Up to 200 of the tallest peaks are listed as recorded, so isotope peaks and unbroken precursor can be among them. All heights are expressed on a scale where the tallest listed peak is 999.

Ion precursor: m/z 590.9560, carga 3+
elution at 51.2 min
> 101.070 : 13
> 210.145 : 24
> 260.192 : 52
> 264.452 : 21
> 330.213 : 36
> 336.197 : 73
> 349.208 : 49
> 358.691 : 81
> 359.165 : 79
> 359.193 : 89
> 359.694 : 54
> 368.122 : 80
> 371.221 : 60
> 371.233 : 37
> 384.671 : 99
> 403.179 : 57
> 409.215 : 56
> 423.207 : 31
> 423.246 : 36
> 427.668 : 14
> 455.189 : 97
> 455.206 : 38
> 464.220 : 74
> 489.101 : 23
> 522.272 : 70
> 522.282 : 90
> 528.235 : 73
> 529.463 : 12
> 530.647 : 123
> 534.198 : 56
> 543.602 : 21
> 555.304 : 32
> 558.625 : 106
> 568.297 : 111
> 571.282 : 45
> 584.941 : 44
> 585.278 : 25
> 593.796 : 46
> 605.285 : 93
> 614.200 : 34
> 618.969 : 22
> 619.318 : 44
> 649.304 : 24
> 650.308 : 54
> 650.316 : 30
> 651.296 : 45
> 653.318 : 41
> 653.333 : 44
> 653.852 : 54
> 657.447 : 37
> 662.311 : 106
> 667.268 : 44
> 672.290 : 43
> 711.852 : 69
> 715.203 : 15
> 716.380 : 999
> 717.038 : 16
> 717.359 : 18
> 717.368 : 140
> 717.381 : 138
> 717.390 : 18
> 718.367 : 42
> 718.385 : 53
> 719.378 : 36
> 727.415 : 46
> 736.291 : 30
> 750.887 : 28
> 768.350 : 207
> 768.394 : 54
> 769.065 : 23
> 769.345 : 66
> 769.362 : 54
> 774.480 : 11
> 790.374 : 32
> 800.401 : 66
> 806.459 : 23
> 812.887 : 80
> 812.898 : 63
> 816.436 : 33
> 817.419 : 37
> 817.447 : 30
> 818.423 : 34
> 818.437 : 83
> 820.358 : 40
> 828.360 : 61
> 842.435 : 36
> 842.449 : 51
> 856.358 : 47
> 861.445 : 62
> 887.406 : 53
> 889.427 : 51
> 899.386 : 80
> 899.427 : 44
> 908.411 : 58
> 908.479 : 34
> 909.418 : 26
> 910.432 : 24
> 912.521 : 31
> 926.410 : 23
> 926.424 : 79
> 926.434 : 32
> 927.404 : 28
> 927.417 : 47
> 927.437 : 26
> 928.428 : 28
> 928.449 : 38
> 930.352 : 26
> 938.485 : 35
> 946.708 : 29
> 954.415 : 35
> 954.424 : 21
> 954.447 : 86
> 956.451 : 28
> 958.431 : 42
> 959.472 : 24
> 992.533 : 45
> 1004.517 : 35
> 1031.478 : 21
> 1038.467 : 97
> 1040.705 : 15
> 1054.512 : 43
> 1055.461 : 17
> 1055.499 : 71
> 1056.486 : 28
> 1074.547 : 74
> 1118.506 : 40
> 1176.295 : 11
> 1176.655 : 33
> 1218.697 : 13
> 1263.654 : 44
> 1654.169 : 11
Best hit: HVVWMDWTPAC[Carbamidomethyl]QLK (0.99)
Modifications: carbamidomethylation on C11; Precursor error: +4.5 ppm; Intensity explained: 33%; Bonds covered: 9 of 13; Precursor neutral mass: 1769.846 Da
Peak assignments:
ion	m/z
y6	716.38
b6	768.35
b6^2+	384.67
b4	522.28
y6^2+	358.69
b13^2+	812.89
a7	926.42
b3	336.20
b8^2+	528.24
y7-17	800.40
y7^2+	409.22
int. MDWT	534.20
y2	260.19
precursor-18^3+	584.94
y5	619.32
b5	653.32
y9	1118.51
y7	817.42
y3-17	371.23
b7	954.42
y7 isotope	818.42
precursor-18^3+ isotope	585.28
b8	1055.46
Q immonium	101.07

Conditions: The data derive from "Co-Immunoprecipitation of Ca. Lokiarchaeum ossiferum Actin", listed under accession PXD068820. Sample: Candidatus Lokiarchaeum ossiferum. Recorded for this sample: material: formaldehyde-crosslinked cell lysate; treatment: anti-Lokiactin antibody pull-down; extract: immunoprecipitation, on-bead digest. Enzyme used for proteolysis: trypsin. Which instrument? timsTOF HT.